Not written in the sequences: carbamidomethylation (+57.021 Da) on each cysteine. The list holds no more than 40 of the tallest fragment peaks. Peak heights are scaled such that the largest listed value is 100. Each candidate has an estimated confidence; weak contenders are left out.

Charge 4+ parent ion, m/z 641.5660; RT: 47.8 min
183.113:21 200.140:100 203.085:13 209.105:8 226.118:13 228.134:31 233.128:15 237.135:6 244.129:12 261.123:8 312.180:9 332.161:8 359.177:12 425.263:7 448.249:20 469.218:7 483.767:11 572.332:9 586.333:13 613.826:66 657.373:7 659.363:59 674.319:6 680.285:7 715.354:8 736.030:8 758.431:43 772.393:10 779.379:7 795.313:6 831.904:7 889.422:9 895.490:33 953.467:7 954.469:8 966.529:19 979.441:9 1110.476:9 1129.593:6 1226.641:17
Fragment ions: 200.140 is a2; 203.085 is int MA; 209.105 is int AH; 228.134 is b2; 233.128 is int PY-CO; 237.135 is int HV; 244.129 is int DK; 261.123 is int PY; 312.180 is y2; 332.161 is int PYA; 359.177 is b3; 425.263 is y3; 448.249 is y7 2+; 469.218 is int PYAH; 483.767 is y8 2+; 572.332 is y4; 613.826 is y10 2+; 659.363 is y5; 674.319 is y17 3+; 758.431 is y6; 779.379 is y20 3+; 831.904 is y14 2+; 889.422 is y15 2+; 895.490 is y7; 953.467 is y16 2+; 966.529 is y8; 1129.593 is y9; 1226.641 is y10
ID: NLMALDKDSFSDPYAHVSFLHR
ID confidence: firm
Alternative assignments: nothing close
Modified residues: none
Molecular formula: C115H171N31O34S
Precursor mass error: +0.9 ppm
Backbone bonds with an ion: 15 of 21
Protein: Myoferlin (Myof, Q69ZN7)
Protein positions: 1137-1158
Taxon: Mus musculus
Precursor neutral mass: 2562.235 Da

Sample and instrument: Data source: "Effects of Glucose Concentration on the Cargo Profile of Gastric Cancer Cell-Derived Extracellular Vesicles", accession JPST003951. Organism of origin: Mus musculus. Sample details: strain: GAN-KP gastric cancer cells; material: extracellular vesicles from conditioned medium. The digestion used trypsin. MS used: Q Exactive.